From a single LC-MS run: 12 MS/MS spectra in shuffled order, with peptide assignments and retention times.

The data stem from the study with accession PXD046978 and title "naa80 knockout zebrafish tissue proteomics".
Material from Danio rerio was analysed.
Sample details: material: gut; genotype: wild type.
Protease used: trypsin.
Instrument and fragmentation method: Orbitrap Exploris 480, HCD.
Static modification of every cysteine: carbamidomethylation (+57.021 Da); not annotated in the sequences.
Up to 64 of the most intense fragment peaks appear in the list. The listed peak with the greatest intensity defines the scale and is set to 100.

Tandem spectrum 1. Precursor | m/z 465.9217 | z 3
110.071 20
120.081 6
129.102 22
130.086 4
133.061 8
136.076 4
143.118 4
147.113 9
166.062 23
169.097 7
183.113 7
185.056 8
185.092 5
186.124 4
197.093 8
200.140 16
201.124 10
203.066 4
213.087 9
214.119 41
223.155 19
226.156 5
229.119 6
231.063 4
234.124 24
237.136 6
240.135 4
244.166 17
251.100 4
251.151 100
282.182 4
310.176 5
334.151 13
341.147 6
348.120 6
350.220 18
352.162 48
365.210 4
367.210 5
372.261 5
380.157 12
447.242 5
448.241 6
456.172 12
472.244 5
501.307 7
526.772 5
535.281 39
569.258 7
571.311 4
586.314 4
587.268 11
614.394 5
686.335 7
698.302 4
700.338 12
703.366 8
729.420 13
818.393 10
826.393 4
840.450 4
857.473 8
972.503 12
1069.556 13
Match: VNIPDQDIEKPK
Reliability: near certain, 99%
Competing matches: -
Peak assignments: y1-H2O 129.102, y1-NH3 130.086, y1 147.113, int PD-CO 185.092, a2 186.124, b2-NH3 197.093, int DI-CO 201.124, int PD 213.087, b2 214.119, y2-H2O 226.156, int DI 229.119, y2 244.166, b3-NH3 310.176, int PDQ 341.147, y6++ 365.210, y3 372.261, int PDQD 456.172, y4 501.307, y9-NH3++ 526.772, y9++ 535.281, int PDQDI 569.258, y5 614.394, int PDQDIE 698.302, y6 729.420, y7-NH3 840.450, y7 857.473, y8 972.503, y9 1069.556
Recorded at 38.4 min

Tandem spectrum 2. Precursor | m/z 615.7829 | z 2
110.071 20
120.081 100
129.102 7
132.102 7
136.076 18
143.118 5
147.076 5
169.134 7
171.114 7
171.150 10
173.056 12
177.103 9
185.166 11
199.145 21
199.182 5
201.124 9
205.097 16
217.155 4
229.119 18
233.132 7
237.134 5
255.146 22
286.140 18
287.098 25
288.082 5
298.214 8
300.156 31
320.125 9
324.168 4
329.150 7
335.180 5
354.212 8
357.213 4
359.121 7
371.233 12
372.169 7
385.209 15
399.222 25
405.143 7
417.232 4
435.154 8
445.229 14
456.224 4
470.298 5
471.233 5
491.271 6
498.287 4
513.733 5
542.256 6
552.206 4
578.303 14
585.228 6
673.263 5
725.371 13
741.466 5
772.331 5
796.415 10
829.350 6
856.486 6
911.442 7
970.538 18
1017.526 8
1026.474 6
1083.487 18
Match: FGDDAFSHVHV
Reliability: near certain, 99%
Competing matches: -
Peak assignments: imm(H) 110.071, imm(F) 120.081, a2 177.103, b2 205.097, y2-H2O 237.134, y2 255.146, int GDD 288.082, b3 320.125, int SHV 324.168, y3 354.212, int GDDA 359.121, int FSH 372.169, b4 435.154, y8++ 456.224, int FSHV 471.233, y4 491.271, y9++ 513.733, y10++ 542.256, y5 578.303, y6 725.371, y7 796.415, y8 911.442, y9 1026.474, y10 1083.487
Recorded at 70.1 min

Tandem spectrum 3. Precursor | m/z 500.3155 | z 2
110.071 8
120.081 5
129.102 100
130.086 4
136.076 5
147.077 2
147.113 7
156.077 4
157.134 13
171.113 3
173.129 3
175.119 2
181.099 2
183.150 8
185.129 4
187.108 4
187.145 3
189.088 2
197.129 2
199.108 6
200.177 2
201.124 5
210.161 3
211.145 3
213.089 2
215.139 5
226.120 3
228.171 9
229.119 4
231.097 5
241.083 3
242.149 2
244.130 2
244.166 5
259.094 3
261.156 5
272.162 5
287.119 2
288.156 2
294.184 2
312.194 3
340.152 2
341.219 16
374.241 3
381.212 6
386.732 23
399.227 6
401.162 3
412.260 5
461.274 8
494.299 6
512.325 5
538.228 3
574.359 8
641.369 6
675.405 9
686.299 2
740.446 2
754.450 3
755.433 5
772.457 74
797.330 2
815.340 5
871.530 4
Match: KVPTISINK
Reliability: near certain, 99%
Competing matches: -
Peak assignments: y1-H2O 129.102, y1-NH3 130.086, y1 147.113, a2 200.177, b2-H2O 210.161, b2-NH3 211.145, b2 228.171, y2-NH3 244.130, y2 261.156, int PTI-H2O 294.184, int PTI 312.194, y3 374.241, y7++ 386.732, int PTIS 399.227, y4 461.274, y5 574.359, y6 675.405, y7-H2O 754.450, y7-NH3 755.433, y7 772.457, y8 871.530
Recorded at 33.5 min

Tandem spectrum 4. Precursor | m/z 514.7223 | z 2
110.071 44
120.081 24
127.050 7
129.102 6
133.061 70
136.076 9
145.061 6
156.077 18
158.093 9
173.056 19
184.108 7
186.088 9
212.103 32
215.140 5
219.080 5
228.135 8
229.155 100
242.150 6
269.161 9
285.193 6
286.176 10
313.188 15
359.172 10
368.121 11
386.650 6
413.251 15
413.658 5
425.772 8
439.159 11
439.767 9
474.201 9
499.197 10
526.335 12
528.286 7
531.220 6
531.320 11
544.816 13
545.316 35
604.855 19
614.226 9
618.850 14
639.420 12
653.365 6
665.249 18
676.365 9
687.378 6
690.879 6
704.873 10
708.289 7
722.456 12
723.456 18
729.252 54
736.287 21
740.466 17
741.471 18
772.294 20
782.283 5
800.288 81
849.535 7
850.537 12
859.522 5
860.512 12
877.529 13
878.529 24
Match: DM(ox)VHDDAPL
Reliability: very likely, 95%
Competing matches: -
Peak assignments: imm(H) 110.071, y2 229.155, int HDD 368.121, int HDDA 439.159, b4 499.197, b5 614.226, b6-CH4SO 665.249, b6 729.252, b7-CH4SO 736.287, a7 772.294, b7-H2O 782.283, b7 800.288
Recorded at 42.1 min

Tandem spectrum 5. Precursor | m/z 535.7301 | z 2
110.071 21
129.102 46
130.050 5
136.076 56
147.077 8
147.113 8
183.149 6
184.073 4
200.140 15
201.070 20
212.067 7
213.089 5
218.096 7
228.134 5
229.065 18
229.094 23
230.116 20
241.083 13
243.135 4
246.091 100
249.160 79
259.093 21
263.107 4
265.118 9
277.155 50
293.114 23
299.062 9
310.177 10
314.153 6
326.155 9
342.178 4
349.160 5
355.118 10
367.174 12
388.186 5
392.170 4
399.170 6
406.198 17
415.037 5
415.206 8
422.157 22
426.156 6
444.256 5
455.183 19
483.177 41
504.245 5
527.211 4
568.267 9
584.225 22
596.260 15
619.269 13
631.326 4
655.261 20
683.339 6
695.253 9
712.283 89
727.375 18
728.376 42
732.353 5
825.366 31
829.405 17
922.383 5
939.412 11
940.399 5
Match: MNIGAGCHPN
Reliability: near certain, 99%
Competing matches: -
Peak assignments: imm(H) 110.071, y2-NH3 213.089, a2 218.096, b2-NH3 229.065, y2 230.116, b2 246.091, y3-H2O 349.160, int GCH 355.118, y3 367.174, b4-NH3 399.170, int AGCH 426.156, y4 527.211, y5 584.225, y6 655.261, y7-NH3 695.253, y7 712.283, y8 825.366, y9-NH3 922.383, y9 939.412
Recorded at 29.2 min

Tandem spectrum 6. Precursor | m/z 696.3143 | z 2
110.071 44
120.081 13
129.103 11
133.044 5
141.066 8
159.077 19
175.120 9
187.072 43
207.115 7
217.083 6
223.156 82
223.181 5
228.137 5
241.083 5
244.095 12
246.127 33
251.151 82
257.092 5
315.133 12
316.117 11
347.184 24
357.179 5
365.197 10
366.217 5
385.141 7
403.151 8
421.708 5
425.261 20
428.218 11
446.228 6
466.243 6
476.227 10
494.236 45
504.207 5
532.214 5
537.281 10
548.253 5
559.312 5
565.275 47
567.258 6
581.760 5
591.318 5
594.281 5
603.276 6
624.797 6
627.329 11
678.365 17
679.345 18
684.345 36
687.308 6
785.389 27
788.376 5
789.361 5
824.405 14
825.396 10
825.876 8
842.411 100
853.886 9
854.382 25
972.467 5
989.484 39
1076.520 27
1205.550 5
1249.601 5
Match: GEESFGTGSDHIR
Reliability: near certain, 99%
Competing matches: -
Peak assignments: imm(H) 110.071, imm(F) 120.081, a2 159.077, y1 175.120, b2 187.072, int ES 217.083, int HI-CO 223.156, int HI 251.151, b3 316.117, b4-H2O 385.141, b4 403.151, y8++ 421.708, y3 425.261, b5-H2O 532.214, y11-H2O++ 594.281, y11++ 603.276, y5 627.329, y6 684.345, prec-H2O++ 687.308, y7 785.389, y8-H2O 824.405, y8-NH3 825.396, y8 842.411, y9-NH3 972.467, y9 989.484, y10 1076.520, y11 1205.550
Recorded at 29.6 min

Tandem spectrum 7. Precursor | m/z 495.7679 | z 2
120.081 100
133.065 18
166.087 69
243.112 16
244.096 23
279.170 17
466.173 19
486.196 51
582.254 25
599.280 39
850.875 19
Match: NENQLIIF
Reliability: near certain, 99%
Competing matches: -
Peak assignments: imm(F) 120.081, y1 166.087, b2 244.096, y2 279.170, b4 486.196, b5-NH3 582.254, b5 599.280
Recorded at 137.5 min

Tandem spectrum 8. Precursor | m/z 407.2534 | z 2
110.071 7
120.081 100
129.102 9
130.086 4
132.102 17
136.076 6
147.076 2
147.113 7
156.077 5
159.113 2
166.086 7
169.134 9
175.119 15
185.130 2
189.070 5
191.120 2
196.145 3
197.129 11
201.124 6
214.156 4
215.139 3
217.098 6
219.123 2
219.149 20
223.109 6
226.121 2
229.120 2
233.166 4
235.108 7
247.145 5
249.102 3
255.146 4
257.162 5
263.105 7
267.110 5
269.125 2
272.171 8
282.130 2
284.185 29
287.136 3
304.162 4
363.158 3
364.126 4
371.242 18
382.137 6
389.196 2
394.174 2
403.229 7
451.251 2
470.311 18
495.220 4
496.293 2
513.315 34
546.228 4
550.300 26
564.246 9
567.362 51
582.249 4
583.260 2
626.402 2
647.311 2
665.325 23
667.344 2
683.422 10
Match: VFPVVPR
Reliability: near certain, 98%
Competing matches: -
Peak assignments: imm(F) 120.081, int PV-CO 169.134, y1 175.119, int PV 197.129, a2 219.149, b2 247.145, y2-NH3 255.146, y2 272.171, y5++ 284.185, y3 371.242, y4 470.311, y5 567.362
Recorded at 57.2 min

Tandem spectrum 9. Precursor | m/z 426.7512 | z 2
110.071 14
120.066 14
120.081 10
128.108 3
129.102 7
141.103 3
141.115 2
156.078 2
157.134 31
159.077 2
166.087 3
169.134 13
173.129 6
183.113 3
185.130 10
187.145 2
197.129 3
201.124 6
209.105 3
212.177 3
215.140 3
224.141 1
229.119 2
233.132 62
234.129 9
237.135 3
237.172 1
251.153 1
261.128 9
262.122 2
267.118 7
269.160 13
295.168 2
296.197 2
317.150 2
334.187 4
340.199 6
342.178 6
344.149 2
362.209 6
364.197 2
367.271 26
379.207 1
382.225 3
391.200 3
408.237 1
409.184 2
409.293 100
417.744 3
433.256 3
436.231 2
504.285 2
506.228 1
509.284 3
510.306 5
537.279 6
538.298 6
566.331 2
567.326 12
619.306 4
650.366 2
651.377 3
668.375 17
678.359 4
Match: ALTGGIAHL
Reliability: near certain, 99%
Competing matches: -
Peak assignments: imm(H) 110.071, a2 157.134, b2 185.130, y2-H2O 251.153, y2 269.160, y3 340.199, int GIAH 379.207, y8-H2O++ 382.225, prec-H2O++ 417.744, y5 510.306, b7-H2O 566.331, y6 567.326, y7-H2O 650.366, y7 668.375
Recorded at 59.8 min

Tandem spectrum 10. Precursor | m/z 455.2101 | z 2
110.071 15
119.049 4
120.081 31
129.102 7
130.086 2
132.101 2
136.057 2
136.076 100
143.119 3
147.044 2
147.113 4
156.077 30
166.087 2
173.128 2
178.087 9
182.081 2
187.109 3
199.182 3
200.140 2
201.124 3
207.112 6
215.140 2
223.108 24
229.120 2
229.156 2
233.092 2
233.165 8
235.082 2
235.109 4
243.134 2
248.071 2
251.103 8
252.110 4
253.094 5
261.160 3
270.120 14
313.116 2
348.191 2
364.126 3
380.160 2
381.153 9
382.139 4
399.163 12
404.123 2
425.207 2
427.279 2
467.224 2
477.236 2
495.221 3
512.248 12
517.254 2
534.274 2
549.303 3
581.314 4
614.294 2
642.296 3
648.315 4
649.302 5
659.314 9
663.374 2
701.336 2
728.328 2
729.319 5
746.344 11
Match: YSFIENH
Reliability: near certain, 99%
Competing matches: -
Peak assignments: imm(H) 110.071, imm(F) 120.081, imm(Y) 136.076, y1 156.077, int SF-CO 207.112, int IE-CO 215.140, a2 223.108, b2-H2O 233.092, int FI-CO 233.165, int SF 235.109, int IE 243.134, b2 251.103, y2-H2O 252.110, y2-NH3 253.094, int FI 261.160, y2 270.120, int SFI 348.191, b3-H2O 380.160, y3-H2O 381.153, y3-NH3 382.139, y3 399.163, int SFIE 477.236, y4-NH3 495.221, y4 512.248, y5 659.314, y6-NH3 729.319, y6 746.344
Recorded at 50.2 min

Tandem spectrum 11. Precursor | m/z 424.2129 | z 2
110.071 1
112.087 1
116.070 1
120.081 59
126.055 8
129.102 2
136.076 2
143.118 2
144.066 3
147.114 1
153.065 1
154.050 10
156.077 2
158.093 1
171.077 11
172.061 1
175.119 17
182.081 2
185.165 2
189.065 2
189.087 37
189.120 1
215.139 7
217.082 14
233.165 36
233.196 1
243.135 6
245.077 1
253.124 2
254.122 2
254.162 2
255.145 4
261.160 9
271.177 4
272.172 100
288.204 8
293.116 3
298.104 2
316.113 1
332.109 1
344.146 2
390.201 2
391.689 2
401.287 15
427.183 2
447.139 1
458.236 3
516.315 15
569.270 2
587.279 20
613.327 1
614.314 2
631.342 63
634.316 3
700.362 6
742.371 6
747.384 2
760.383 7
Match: SEDDILR
Reliability: near certain, 98%
Competing matches: -
Peak assignments: imm(R-NH3) 112.087, y1-NH3 158.093, y1 175.119, a2 189.087, b2 217.082, y2-NH3 271.177, y2 288.204, b3 332.109, int DDI 344.146, y3 401.287, b4 447.139, y4 516.315, y5-H2O 613.327, y5-NH3 614.314, y5 631.342, y6-H2O 742.371, y6 760.383
Recorded at 36.5 min

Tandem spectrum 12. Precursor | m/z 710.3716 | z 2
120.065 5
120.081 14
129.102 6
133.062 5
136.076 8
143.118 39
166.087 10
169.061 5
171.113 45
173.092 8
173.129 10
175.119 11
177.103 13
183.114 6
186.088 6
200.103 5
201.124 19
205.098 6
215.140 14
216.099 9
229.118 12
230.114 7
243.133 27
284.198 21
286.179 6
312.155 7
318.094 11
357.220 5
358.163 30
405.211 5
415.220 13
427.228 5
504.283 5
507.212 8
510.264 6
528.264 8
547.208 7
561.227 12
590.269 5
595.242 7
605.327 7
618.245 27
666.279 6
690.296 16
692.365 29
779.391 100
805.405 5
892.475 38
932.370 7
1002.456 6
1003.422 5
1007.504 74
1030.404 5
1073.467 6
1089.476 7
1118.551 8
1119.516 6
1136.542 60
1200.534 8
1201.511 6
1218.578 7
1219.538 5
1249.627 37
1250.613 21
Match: AVLEDISSTVTER
Reliability: near certain, 99%
Competing matches: -
Peak assignments: a2 143.118, b2 171.113, int IS-CO 173.129, y1 175.119, int IS-H2O 183.114, int IS 201.124, int LE-CO 215.140, int DI 229.118, int LE 243.133, b3 284.198, int LED 358.163, y3 405.211, y4 504.283, b5 528.264, y5 605.327, y6 692.365, y7 779.391, y8 892.475, y9 1007.504, y10-NH3 1119.516, y10 1136.542, y11 1249.627
Recorded at 82.2 min